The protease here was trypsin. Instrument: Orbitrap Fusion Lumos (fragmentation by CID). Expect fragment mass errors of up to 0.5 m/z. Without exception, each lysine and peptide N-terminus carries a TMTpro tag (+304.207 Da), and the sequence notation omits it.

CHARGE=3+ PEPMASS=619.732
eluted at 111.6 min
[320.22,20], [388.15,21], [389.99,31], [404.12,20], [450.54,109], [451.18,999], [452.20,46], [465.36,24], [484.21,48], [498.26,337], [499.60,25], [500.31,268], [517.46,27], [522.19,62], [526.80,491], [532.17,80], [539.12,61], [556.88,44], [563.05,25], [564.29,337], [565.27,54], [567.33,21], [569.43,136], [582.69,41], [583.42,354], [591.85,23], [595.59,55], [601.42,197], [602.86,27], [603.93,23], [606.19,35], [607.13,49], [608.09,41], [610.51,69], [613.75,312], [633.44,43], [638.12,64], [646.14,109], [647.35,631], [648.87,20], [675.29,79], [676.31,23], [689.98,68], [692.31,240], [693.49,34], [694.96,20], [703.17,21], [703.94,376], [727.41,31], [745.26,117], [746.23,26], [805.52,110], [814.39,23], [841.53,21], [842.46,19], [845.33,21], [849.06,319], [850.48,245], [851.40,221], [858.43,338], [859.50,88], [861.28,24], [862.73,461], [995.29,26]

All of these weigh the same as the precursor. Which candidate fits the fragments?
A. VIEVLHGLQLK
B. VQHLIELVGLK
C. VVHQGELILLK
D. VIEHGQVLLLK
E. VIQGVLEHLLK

Option A: VIEVLHGLQLK.

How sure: 99%
Identified fragments:
451.18	y1
564.29	y2
692.31	y3
805.52	y4
500.31	y6++
556.88	y7++
404.12	b1
646.14	b3
745.26	b4
858.43	b5
498.26	b6++
526.80	b7++
583.42	b8++
647.35	b9++
703.94	b10++
613.75	p-H2O+++
452.20	y1 isotope
565.27	y2 isotope
693.49	y3 isotope
746.23	b4 isotope
859.50	b5 isotope